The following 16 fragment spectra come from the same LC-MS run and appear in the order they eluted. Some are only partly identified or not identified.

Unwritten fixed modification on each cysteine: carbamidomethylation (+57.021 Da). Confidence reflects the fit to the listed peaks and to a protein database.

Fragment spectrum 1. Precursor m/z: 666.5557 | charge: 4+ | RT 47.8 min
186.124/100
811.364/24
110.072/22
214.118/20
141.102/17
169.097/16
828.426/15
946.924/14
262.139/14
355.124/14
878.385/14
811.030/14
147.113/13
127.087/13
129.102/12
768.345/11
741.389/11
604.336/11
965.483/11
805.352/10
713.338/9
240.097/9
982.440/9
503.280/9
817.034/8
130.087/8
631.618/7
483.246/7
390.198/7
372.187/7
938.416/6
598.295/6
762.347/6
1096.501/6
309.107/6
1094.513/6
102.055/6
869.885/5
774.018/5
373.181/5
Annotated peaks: {"147.113": "y1 +K", "262.139": "y2 +D", "390.198": "y3 +Q", "503.280": "y4 +L", "604.336": "y5 +T", "741.389": "y6 +H", "828.426": "y7 +S", "965.483": "y8 +H", "483.246": "y8 2+", "1094.513": "y9 +E", "598.295": "y10 2+ +T", "713.338": "y12 2+ +TE", "878.385": "y15 2+ +NTD", "946.924": "y16 2+ +H", "631.618": "y16 3+", "982.440": "y17 2+ +A", "1096.501": "y19 2+ +DL", "774.018": "y20 3+ +Q", "817.034": "y21 3+ +E", "214.118": "b2 +NV", "129.102": "y1-H2O", "130.087": "y1-NH3", "372.187": "y3-H2O", "762.347": "y13-NH3 2+", "869.885": "y15-NH3 2+", "938.416": "y16-NH3 2+", "186.124": "a2", "102.055": "E immonium", "110.072": "H immonium"}
Best hit: NVEQDLAHNTDTETEHSHTLQDK picked at isotope +1
P(correct): 0.99
PTMs: none | Molecular formula: C108H168N34O45 | Bond coverage: 17 of 22 | Order not fixed by the main ion series: N1-V2, D5-L6, N9-D11, T12-E13

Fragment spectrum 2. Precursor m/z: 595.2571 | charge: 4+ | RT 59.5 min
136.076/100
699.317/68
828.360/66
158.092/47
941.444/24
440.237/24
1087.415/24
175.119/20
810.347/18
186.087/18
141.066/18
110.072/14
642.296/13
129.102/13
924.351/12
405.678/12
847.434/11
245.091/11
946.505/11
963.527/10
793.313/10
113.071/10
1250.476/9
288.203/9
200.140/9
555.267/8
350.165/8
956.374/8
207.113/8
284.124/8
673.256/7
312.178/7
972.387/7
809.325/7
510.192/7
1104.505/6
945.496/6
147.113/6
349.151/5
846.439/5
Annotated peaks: {"175.119": "y1 +R", "312.178": "y2 +H", "440.237": "y3 +Q", "555.267": "y4 +D", "642.296": "y5 +S", "699.317": "y6 +G", "350.165": "y6 2+", "828.360": "y7 +E", "941.444": "y8 +L", "1104.505": "y9 +Y", "186.087": "b2 +NA", "349.151": "b3 +Y", "810.347": "y7-H2O", "405.678": "y7-H2O 2+", "158.092": "a2", "284.124": "PAD internal", "110.072": "H immonium", "136.076": "Y immonium"}
Best hit: NAYDAGEHPADMYLEGSDQHR picked at isotope +2
P(correct): 0.99
PTMs: none | Molecular formula: C99H142N30O37S | Bond coverage: 11 of 20 | Order not fixed by the main ion series: N1-A2, D4-M12

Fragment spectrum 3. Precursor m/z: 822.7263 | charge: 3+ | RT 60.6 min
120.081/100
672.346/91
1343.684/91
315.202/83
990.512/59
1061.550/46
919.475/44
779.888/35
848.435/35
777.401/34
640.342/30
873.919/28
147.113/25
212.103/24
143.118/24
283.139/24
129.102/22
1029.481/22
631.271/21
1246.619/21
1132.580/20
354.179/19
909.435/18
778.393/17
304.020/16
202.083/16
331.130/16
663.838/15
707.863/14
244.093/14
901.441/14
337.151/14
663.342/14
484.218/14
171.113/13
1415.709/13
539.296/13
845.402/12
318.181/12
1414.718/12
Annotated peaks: {"147.113": "y1 +K", "315.202": "y3 +PA", "539.296": "y5 +SH", "640.342": "y6 +T", "777.401": "y7 +H", "848.435": "y8 +A", "919.475": "y9 +A", "990.512": "y10 +A", "1061.550": "y11 +A", "1132.580": "y12 +A", "1246.619": "y13 +N", "1343.684": "y14 +P", "672.346": "y14 2+", "1414.718": "y15 +A", "707.863": "y15 2+", "779.888": "y17 2+ +GS", "845.402": "y18 2+ +M", "873.919": "y19 2+ +G", "909.435": "y20 2+ +A", "171.113": "b2 +GL", "318.181": "b3 +F", "129.102": "y1-H2O", "663.342": "y14-H2O 2+", "663.838": "y14-NH3 2+", "631.271": "b6-NH3", "143.118": "a2", "202.083": "SN internal", "212.103": "PN internal", "244.093": "NE internal", "283.139": "APN internal", "354.179": "APNA internal", "120.081": "F immonium"}
Best hit: GLFSNEAGMGSAPNAAAAAHTSHPAK picked at isotope +1
P(correct): 0.98
PTMs: none | Molecular formula: C104H161N33O35S | Bond coverage: 19 of 25 | Order not fixed by the main ion series: G1-L2, S4-E6, G10-S11, S22-H23, P24-A25

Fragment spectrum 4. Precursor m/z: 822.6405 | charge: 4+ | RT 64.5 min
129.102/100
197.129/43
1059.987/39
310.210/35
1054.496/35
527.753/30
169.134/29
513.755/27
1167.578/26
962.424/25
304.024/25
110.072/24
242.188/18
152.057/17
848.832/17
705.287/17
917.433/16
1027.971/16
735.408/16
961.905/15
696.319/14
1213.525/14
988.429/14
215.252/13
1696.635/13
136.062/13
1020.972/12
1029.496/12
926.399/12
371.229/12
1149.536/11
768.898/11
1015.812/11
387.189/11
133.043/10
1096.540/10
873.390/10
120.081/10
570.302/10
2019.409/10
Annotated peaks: {"988.429": "y8", "1696.635": "y15", "848.832": "y15 2+", "961.905": "y17 2+ +II", "1059.987": "y19 2+ +PV", "242.188": "b2 +IK", "371.229": "b3 +E", "917.433": "b8", "1054.496": "b9 +H", "527.753": "b9 2+", "1167.578": "b10 +I", "310.210": "IPV internal", "387.189": "TPST internal", "110.072": "H immonium", "133.043": "C(cam) immonium"}
Best hit: IKETPSTCHIPVIINSSMSSDSNHQM(ox)AER picked at isotope +2
P(correct): 0.85
Competing matches: something unlisted (0.15)
PTMs: oxidation on M26 | Molecular formula: C134H221N41O49S3 | Bond coverage: 8 of 28 | Order not fixed by the main ion series: I1-K2, T4-C8, P11-V12, N15-D21, S22-R29

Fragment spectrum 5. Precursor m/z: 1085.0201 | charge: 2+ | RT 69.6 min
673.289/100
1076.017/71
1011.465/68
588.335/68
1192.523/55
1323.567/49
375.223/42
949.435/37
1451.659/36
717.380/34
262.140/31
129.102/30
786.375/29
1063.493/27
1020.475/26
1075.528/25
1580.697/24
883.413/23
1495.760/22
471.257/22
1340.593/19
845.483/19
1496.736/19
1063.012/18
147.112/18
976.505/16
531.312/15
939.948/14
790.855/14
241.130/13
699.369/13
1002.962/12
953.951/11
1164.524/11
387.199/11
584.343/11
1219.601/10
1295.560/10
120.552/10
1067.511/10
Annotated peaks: {"147.112": "y1 +K", "262.140": "y2 +D", "375.223": "y3 +L", "531.312": "y5 +GV", "588.335": "y6 +G", "717.380": "y7 +E", "976.505": "y9 +MK", "1219.601": "y11 +NE", "1495.760": "y13 +LY", "387.199": "b3 +TRE", "673.289": "b6 +GND", "786.375": "b7 +L", "949.435": "b8 +Y", "1192.523": "b10 +NE", "1323.567": "b11 +M", "1451.659": "b12 +K", "1580.697": "b13 +E", "790.855": "b13 2+", "953.951": "b17 2+", "1011.465": "b18 2+ +D", "129.102": "y1-H2O", "699.369": "y7-H2O", "241.130": "b2-NH3", "1002.962": "b18-NH3 2+", "1164.524": "a10", "1295.560": "a11", "1076.017": "p-NH3 2+"}
Best hit: TREGNDLYNEMKEGGVLDK picked at isotope +1
P(correct): 0.99
PTMs: none | Molecular formula: C90H146N26O34S | Bond coverage: 12 of 18 | Order not fixed by the main ion series: T1-E3, G4-D6, N9-E10, G15-V16

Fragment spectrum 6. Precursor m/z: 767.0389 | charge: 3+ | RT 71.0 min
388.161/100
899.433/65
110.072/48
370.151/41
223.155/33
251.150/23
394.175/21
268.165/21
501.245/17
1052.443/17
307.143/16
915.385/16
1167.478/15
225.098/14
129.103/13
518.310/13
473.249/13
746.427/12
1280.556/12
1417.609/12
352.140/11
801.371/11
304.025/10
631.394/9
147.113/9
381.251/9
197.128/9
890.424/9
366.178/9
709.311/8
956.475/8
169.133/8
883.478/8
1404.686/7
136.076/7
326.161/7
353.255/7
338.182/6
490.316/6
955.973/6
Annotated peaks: {"147.113": "y1 +K", "307.143": "y2 +C", "394.175": "y3 +S", "915.385": "y8", "1052.443": "y9 +H", "1167.478": "y10 +D", "1280.556": "y11 +L", "1417.609": "y12 +H", "709.311": "y12 2+", "801.371": "y14 2+ +AL", "899.433": "y16 2+ +PV", "955.973": "y17 2+ +I", "388.161": "b3 +YSH", "501.245": "b4 +I", "129.103": "y1-H2O", "890.424": "y16-H2O 2+", "370.151": "b3-H2O", "473.249": "a4", "169.133": "PV-CO internal", "197.128": "PV internal", "223.155": "HI-CO internal", "225.098": "SH internal", "251.150": "HI internal", "268.165": "PVA internal", "338.182": "SHI internal", "366.178": "HLD internal", "381.251": "IPVA internal", "518.310": "PVALH internal", "631.394": "PVALHL internal", "110.072": "H immonium", "136.076": "Y immonium", "956.475": "y17 2+ M+1"}
Best hit: YSHIPVALHLDHGTSFESCK picked at isotope +1
P(correct): 0.99
PTMs: only the fixed ones | Molecular formula: C102H152N28O31S | Bond coverage: 11 of 19 | Order not fixed by the main ion series: Y1-H3, P5-V6, A7-L8, G13-E17

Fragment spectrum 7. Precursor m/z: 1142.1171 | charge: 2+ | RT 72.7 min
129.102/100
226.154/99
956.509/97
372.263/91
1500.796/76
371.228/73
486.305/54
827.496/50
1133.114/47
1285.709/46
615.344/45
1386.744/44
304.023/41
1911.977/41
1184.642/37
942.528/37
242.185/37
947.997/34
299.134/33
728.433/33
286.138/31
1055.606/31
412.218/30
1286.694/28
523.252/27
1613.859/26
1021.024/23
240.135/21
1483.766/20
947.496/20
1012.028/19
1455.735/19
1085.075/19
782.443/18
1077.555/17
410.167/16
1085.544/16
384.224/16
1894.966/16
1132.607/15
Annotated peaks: {"372.263": "y3 +PKK", "486.305": "y4 +N", "615.344": "y5 +E", "728.433": "y6 +I", "827.496": "y7 +V", "942.528": "y8 +D", "1055.606": "y9 +L", "1184.642": "y10 +E", "1285.709": "y11 +T", "1386.744": "y12 +T", "1500.796": "y13 +N", "1613.859": "y14 +L", "1911.977": "y17 +PSN", "956.509": "y17 2+", "1021.024": "y18 2+ +E", "1085.075": "y19 2+ +K", "242.185": "b2 +IK", "371.228": "b3 +E", "782.443": "b7", "1455.735": "b13", "129.102": "y1-H2O", "1483.766": "y13-NH3", "1894.966": "y17-NH3", "947.496": "y17-H2O 2+", "947.997": "y17-NH3 2+", "1012.028": "y18-H2O 2+", "1132.607": "p-H2O 2+", "1133.114": "p-NH3 2+", "226.154": "PK internal", "299.134": "PSN internal", "412.218": "PSNL internal"}
Best hit: IKEPSNLNTTELDVIENPKK picked at isotope +1
P(correct): 0.99
PTMs: none | Molecular formula: C99H168N26O35 | Bond coverage: 15 of 19 | Order not fixed by the main ion series: P4-N6, P18-K20

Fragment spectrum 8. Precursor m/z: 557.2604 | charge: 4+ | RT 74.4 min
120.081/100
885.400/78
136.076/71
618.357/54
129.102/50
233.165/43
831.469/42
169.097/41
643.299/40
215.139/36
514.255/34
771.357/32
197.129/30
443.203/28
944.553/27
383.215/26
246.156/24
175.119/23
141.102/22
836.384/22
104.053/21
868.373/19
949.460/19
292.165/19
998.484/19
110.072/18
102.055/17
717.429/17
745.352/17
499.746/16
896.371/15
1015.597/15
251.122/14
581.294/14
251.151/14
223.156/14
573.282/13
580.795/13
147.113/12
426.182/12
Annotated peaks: {"175.119": "y1 +R", "246.156": "y2 +A", "383.215": "y3 +H", "514.255": "y4 +M", "643.299": "y5 +E", "771.357": "y6 +Q", "885.400": "y7 +N", "443.203": "y7 2+", "998.484": "y8 +I", "499.746": "y8 2+", "573.282": "y9 2+ +F", "868.373": "y7-NH3", "745.352": "b6-H2O", "102.055": "a1", "215.139": "a2", "292.165": "YK internal", "104.053": "M immonium", "110.072": "H immonium", "120.081": "F immonium", "136.076": "Y immonium"}
Best hit: EIYKNN(deam)EGMFINQEMHAR picked at isotope +1
P(correct): 0.45
Competing matches: EIYKN(deam)NEGMFINQEMHAR picked at isotope +1 (0.40)

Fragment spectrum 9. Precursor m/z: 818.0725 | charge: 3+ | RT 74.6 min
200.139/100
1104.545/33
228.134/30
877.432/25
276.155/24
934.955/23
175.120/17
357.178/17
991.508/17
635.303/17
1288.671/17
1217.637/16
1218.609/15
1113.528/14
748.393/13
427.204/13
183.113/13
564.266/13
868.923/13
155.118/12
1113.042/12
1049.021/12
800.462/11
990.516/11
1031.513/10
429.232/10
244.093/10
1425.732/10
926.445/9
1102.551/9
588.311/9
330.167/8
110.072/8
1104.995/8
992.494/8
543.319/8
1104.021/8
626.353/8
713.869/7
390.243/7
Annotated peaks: {"175.120": "y1 +R", "427.204": "y3 +HD", "564.266": "y4 +H", "635.303": "y5 +A", "748.393": "y6 +I", "877.432": "y7 +E", "990.516": "y8 +L", "1104.545": "y9 +N", "1217.637": "y10 +I", "1288.671": "y11 +A", "1425.732": "y12 +H", "934.955": "y16 2+", "991.508": "y17 2+ +L", "1113.042": "y19 2+ +EN", "228.134": "b2 +NI", "357.178": "b3 +E", "868.923": "y15-NH3 2+", "926.445": "y16-NH3 2+", "1104.021": "y19-H2O 2+", "200.139": "a2", "244.093": "EN internal", "110.072": "H immonium"}
Best hit: NIENLN(deam)QEAHAINLEIAHHDR
P(correct): 0.80
Competing matches: something unlisted (0.20)

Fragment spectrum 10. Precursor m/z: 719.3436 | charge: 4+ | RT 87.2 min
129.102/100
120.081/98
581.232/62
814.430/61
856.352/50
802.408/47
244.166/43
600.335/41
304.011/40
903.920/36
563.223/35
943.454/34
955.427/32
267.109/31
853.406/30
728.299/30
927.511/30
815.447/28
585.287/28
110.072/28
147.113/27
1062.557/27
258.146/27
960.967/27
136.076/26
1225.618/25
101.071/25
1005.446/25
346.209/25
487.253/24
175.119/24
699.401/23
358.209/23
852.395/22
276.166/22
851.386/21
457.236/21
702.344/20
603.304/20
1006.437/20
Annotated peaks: {"147.113": "y1 +K", "346.209": "y3 +AQ", "603.304": "y5 +EQ", "802.408": "y7 +AQ", "1062.557": "y9 +FI", "1225.618": "y10 +Y", "853.406": "y14 2+", "903.920": "y15 2+ +T", "267.109": "b2 +EH", "581.232": "b5 +N(deam)AQ", "728.299": "b6 +F", "856.352": "b7 +Q", "955.427": "b8 +V", "585.287": "b10 2+ +IT", "129.102": "y1-H2O", "258.146": "y2-NH3", "457.236": "y4-NH3", "563.223": "b5-H2O", "101.071": "Q immonium", "110.072": "H immonium", "120.081": "F immonium", "136.076": "Y immonium"}
Best hit: EHN(deam)AQFQVITNDNHYFIAQEQAQK
P(correct): 0.90
Competing matches: EHNAQ(deam)FQVITNDNHYFIAQEQAQK (0.05)
Localization is not certain.
PTMs: deamidation on N3 | Molecular formula: C126H184N36O42 | Precursor mass error: +2.9 ppm | Bond coverage: 13 of 23 | Order not fixed by the main ion series: E1-H2, N3-Q5, N11-H14, F16-I17, A18-Q19, E20-Q21, A22-Q23

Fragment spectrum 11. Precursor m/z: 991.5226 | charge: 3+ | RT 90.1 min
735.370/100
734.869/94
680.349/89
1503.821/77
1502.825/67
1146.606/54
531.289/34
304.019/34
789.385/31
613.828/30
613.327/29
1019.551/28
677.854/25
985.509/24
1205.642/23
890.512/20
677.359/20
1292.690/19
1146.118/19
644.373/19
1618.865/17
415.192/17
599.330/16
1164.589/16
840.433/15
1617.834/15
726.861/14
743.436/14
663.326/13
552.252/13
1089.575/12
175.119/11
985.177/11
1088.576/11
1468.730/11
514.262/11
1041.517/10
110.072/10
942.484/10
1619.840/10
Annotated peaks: {"175.119": "y1 +R", "531.289": "y5", "644.373": "y6 +L", "743.436": "y7 +V", "890.512": "y8 +F", "1019.551": "y9 +E", "1205.642": "y11 +SV", "1292.690": "y12 +S", "1502.825": "y14 +PL", "1617.834": "y15 +D", "1146.118": "y21 2+", "415.192": "b3 +REE", "552.252": "b4 +H", "680.349": "b5 +K", "1088.576": "b9", "613.327": "b10 2+ +H", "677.359": "b11 2+ +Q", "1468.730": "b12 +D", "734.869": "b12 2+", "514.262": "y5-NH3", "663.326": "b5-NH3", "985.177": "p-NH3 3+", "110.072": "H immonium", "613.828": "b10 2+ M+1", "735.370": "b12 2+ M+1", "985.509": "p-NH3 3+ M+1", "1089.575": "b9 M+1", "1503.821": "y14 M+1"}
Best hit: REEHKPPTLHQDPLSSVEFVLPSTAR picked at isotope +2
P(correct): 0.90
Competing matches: REEHKPPTLHQ(deam)DPLSSVEFVLPSTAR picked at isotope +1 (0.10)
Either deamidation, or the instrument picked a heavier isotope.
PTMs: none | Molecular formula: C131H208N38O41 | Bond coverage: 15 of 25 | Order not fixed by the main ion series: R1-E3, P6-L9, P13-L14, S16-V17, P22-A25

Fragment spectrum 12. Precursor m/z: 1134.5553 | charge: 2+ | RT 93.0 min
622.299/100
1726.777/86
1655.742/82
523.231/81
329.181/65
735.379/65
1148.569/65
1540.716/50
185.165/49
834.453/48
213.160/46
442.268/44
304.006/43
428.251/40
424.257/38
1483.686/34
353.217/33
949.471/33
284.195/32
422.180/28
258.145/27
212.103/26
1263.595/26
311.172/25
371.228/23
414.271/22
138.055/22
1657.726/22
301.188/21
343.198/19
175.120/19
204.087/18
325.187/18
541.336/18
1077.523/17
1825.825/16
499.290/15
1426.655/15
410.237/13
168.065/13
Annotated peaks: {"175.120": "y1 +R", "422.180": "y3 +SC", "523.231": "y4 +T", "622.299": "y5 +V", "735.379": "y6 +I", "834.453": "y7 +V", "949.471": "y8 +D", "1077.523": "y9 +Q", "1148.569": "y10 +A", "1263.595": "y11 +D", "1426.655": "y12 +Y", "1483.686": "y13 +G", "1540.716": "y14 +G", "1655.742": "y15 +N(deam)", "1726.777": "y16 +A", "1825.825": "y17 +V", "213.160": "b2 +VI", "284.195": "b3 +A", "371.228": "b4 +S", "442.268": "b5 +A", "541.336": "b6 +V", "353.217": "b4-H2O", "424.257": "b5-H2O", "185.165": "a2", "414.271": "a5", "258.145": "SAV internal", "329.181": "ASAV internal", "343.198": "IASA internal"}
Best hit: VIASAVAN(deam)GGYDAQDVIVTSCR picked at isotope +1
P(correct): 0.90
PTMs: deamidation on N8 | Molecular formula: C95H155N27O35S | Bond coverage: 19 of 21 | Order not fixed by the main ion series: V1-I2, S20-C21

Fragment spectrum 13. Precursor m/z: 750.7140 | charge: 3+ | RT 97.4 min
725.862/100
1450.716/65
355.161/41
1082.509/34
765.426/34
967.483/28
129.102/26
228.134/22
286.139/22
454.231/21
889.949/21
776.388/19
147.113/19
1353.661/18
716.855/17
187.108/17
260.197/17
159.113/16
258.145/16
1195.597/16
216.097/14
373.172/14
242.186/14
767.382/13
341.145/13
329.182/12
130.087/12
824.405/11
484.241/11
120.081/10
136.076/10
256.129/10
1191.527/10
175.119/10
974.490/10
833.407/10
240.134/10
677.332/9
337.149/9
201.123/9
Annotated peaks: {"147.113": "y1 +K", "260.197": "y2 +I", "765.426": "y6", "967.483": "y8 +SD", "484.241": "y8 2+", "1082.509": "y9 +D", "1195.597": "y10 +I", "1353.661": "y12 +GT", "677.332": "y12 2+", "1450.716": "y13 +P", "725.862": "y13 2+", "776.388": "y14 2+ +T", "833.407": "y15 2+ +N", "889.949": "y16 2+ +L", "286.139": "b3 +N(deam)GI", "373.172": "b4 +S", "129.102": "y1-H2O", "130.087": "y1-NH3", "242.186": "y2-H2O", "716.855": "y13-H2O 2+", "767.382": "y14-H2O 2+", "824.405": "y15-H2O 2+", "974.490": "y18-NH3 2+", "355.161": "b4-H2O", "454.231": "b5-H2O", "258.145": "a3", "159.113": "SV-CO internal", "187.108": "SV internal", "201.123": "IS internal", "216.097": "NT internal", "228.134": "LN internal", "256.129": "TPG internal", "329.182": "LNT internal", "136.076": "Y immonium"}
Best hit: N(deam)GISVLNTPGTIDSDYRGEIK
P(correct): 0.98
PTMs: deamidation on N1 | Molecular formula: C96H156N26O36 | Precursor mass error: +1.2 ppm | Bond coverage: 13 of 20 | Order not fixed by the main ion series: N1-I3, G10-T11, S14-D15, Y16-E19

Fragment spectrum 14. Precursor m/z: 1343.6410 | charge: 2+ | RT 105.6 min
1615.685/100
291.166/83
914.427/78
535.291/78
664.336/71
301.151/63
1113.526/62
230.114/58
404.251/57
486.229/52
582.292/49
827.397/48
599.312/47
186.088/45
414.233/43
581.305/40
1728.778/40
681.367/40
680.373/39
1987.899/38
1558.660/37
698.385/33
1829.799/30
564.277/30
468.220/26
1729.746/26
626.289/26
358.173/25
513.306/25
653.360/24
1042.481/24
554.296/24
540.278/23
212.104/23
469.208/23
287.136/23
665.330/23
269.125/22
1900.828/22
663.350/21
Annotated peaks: {"291.166": "y3 +GSK", "404.251": "y4 +L", "535.291": "y5 +M", "664.336": "y6 +E", "827.397": "y7 +Y", "914.427": "y8 +S", "1042.481": "y9 +Q", "1113.526": "y10 +A", "1558.660": "y14", "1615.685": "y15 +G", "1728.778": "y16 +L", "1829.799": "y17 +T", "1900.828": "y18 +A", "1987.899": "y19 +S", "186.088": "b2 +GQ", "287.136": "b3 +T", "486.229": "b5 +QA", "599.312": "b6 +L", "698.385": "b7 +V", "269.125": "b3-H2O", "468.220": "b5-H2O", "469.208": "b5-NH3", "581.305": "b6-H2O", "582.292": "b6-NH3", "680.373": "b7-H2O", "681.367": "b7-NH3", "212.104": "QT-H2O internal", "230.114": "QT internal", "301.151": "TQA internal", "358.173": "QTQ internal", "414.233": "TQAL internal"}
Best hit: GQTQALVSATLGSENDAQSYEMLGSK picked at isotope +1
P(correct): 0.98
PTMs: none | Molecular formula: C111H181N31O44S | Bond coverage: 18 of 25 | Order not fixed by the main ion series: G1-Q2, Q4-A5, S13-D16, G24-K26

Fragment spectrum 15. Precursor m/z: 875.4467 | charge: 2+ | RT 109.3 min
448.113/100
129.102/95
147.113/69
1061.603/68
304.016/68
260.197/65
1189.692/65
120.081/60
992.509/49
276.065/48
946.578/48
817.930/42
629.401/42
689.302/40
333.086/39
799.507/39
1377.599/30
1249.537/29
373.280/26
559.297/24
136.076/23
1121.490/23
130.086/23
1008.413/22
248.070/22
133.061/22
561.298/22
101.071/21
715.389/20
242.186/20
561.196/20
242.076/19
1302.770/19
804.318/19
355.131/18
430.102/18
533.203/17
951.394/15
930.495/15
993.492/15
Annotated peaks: {"147.113": "y1 +K", "260.197": "y2 +L", "373.280": "y3 +I", "629.401": "y6 +GAQ", "799.507": "y8 +GI", "946.578": "y9 +F", "1061.603": "y10 +D", "1189.692": "y11 +K", "1302.770": "y12 +I", "817.930": "y15 2+ +CGD", "276.065": "b2 +N(deam)C", "333.086": "b3 +G", "448.113": "b4 +D", "561.196": "b5 +I", "689.302": "b6 +K", "804.318": "b7 +D", "951.394": "b8 +F", "1008.413": "b9 +G", "1121.490": "b10 +I", "1249.537": "b12 +GA", "1377.599": "b13 +Q", "129.102": "y1-H2O", "130.086": "y1-NH3", "242.186": "y2-H2O", "430.102": "b4-H2O", "248.070": "a2", "533.203": "a5", "101.071": "Q immonium", "120.081": "F immonium"}
Best hit: N(deam)CGDIKDFGIGAQILK
P(correct): 0.99
PTMs: deamidation on N1 | Molecular formula: C76H124N20O25S | Precursor mass error: +1.2 ppm | Bond coverage: 14 of 15 | Order not fixed by the main ion series: G11-A12

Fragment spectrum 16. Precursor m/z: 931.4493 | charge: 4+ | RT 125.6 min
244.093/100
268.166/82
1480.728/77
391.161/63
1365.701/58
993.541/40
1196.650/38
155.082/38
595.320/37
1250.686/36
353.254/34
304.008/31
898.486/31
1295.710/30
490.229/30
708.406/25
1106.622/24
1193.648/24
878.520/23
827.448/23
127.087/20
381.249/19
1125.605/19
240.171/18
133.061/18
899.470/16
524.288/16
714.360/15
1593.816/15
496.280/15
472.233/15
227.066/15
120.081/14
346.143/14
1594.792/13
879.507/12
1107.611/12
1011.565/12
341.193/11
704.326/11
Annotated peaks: {"341.193": "y3 +GHK", "472.233": "y4 +M", "714.360": "y6 +EI", "827.448": "y7 +L", "898.486": "y8 +A", "1011.565": "y9 +L", "1125.605": "y10 +N", "1196.650": "y11 +A", "1295.710": "y12 +V", "244.093": "b2 +DQ", "391.161": "b3 +F", "490.229": "b4 +V", "704.326": "b6 +VD", "227.066": "b2-NH3", "346.143": "VDM internal", "120.081": "F immonium"}
Best hit: DQFVVDMIQGGAGTSTNM(ox)NTNEVVANLALEIMGHK picked at isotope +2
P(correct): 0.45
Competing matches: DQFVVDM(ox)IQGGAGTSTNMNTNEVVANLALEIMGHK picked at isotope +2 (0.40); something unlisted (0.15)
Localization is not certain.

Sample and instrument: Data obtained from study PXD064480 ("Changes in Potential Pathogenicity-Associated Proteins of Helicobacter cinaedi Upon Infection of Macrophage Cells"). The material is from Helicobacter cinaedi CCUG 18818 = ATCC BAA-847. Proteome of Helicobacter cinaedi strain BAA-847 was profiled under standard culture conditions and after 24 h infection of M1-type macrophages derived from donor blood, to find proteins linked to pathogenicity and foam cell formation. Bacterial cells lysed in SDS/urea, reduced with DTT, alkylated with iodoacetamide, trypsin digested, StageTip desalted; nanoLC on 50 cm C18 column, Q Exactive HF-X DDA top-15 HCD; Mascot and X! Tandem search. Conditions of this sample: strain: ATCC BAA-847. Proteolysis: trypsin.